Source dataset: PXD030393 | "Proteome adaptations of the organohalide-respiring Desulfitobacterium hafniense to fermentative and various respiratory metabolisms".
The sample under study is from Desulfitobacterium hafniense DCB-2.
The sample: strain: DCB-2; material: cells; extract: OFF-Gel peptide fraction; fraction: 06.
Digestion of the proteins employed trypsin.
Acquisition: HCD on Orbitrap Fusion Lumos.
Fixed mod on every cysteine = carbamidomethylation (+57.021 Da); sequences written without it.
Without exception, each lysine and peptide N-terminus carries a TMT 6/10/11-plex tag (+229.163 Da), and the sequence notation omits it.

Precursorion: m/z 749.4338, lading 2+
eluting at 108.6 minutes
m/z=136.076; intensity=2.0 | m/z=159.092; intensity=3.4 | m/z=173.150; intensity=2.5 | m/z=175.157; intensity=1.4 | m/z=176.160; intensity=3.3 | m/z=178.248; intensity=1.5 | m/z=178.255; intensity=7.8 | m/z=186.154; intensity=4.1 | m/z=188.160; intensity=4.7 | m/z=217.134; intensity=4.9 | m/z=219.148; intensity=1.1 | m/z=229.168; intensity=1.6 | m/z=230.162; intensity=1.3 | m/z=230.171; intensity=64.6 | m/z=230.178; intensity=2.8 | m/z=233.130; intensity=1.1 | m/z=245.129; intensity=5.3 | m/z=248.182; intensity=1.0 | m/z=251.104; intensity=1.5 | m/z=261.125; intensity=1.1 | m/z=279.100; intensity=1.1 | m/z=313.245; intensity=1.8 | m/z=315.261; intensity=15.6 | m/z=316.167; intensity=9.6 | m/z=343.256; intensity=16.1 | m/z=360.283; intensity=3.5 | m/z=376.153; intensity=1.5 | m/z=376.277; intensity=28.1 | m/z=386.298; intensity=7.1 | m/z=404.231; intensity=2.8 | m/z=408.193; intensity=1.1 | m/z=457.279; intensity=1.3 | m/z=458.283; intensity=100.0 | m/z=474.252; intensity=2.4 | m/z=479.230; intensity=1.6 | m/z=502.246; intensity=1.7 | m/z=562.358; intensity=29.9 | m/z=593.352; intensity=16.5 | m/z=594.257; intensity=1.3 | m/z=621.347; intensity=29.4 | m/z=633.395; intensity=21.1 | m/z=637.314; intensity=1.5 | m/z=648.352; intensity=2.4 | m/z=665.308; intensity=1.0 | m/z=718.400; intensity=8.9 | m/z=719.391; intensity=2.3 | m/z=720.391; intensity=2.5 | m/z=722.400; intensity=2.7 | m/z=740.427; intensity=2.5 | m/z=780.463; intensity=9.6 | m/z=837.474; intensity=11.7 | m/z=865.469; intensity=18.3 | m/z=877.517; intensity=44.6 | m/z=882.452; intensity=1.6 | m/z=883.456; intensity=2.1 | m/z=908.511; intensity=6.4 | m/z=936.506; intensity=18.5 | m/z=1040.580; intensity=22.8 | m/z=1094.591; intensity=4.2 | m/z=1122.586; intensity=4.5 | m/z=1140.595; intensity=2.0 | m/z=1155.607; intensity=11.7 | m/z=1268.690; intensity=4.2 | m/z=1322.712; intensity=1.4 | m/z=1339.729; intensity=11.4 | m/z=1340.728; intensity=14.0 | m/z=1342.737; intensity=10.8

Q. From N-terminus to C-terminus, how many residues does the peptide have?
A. 8 residues.

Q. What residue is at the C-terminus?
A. Lysine, i.e. K.

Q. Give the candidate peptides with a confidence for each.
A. LDYPFAWK
Estimated confidence: high

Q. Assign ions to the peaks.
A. 136.076: Y immonium; 159.092: W immonium; 217.134: int(PF-CO); 230.171: whole tag; 233.130: int(YP-CO); 245.129: int(PF); 251.104: int(DY-CO); 261.125: int(YP); 279.100: int(DY); 315.261: a1; 316.167: int(PFA); 343.256: b1; 376.153: int(DYP); 376.277: y1; 408.193: int(YPF); 458.283: b2; 479.230: int(YPFA); 502.246: int(PFAW); 562.358: y2; 593.352: a3; 621.347: b3; 633.395: y3; 718.400: b4; 740.427: p-H2O++; 780.463: y4; 837.474: a5; 865.469: b5; 877.517: y5; 908.511: a6; 936.506: b6; 1040.580: y6; 1094.591: a7; 1122.586: b7; 1155.607: y7

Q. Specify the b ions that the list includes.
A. b1, b2, b3, b4, b5, b6 and b7.

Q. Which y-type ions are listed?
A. y1, y2, y3, y4, y5, y6 and y7.

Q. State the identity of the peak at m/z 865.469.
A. m/z 865.469 is identified as b5, representing the first 5 residues (LDYPF), charge 1+.